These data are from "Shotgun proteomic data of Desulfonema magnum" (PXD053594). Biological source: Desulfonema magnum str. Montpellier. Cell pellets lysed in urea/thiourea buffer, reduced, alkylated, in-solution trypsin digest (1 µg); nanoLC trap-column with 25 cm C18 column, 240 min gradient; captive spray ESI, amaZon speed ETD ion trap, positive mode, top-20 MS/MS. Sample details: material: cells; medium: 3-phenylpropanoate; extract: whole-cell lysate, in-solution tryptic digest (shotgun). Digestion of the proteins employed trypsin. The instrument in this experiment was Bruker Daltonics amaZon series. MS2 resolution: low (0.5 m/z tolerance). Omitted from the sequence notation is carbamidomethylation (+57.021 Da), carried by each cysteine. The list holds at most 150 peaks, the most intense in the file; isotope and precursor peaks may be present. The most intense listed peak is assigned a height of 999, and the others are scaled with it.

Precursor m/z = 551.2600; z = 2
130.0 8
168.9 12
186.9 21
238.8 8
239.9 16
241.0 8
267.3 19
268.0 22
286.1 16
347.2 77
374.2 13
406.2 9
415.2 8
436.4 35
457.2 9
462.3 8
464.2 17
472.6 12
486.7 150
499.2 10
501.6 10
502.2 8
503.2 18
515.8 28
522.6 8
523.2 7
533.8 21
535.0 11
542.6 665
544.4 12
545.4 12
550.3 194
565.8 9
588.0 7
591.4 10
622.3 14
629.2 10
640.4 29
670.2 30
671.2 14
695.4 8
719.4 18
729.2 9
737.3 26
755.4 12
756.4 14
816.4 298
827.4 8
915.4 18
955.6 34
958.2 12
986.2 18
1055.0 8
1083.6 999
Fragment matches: 347.2 y3 +AEK, 816.4 y7, 486.7 y9++ +GV, 186.9 b2 +EG, 640.4 b6, 268.0 b3-H2O, 737.3 b7-H2O, 542.6 prec-H2O++
Candidates, best first:
  EGVPKEDAEK [99%]
Molecular formula: C46H76N12O19; Error: -26.8 ppm; Organism: Desulfonema magnum; Order not fixed by the main ion series: P4-E6, A8-K10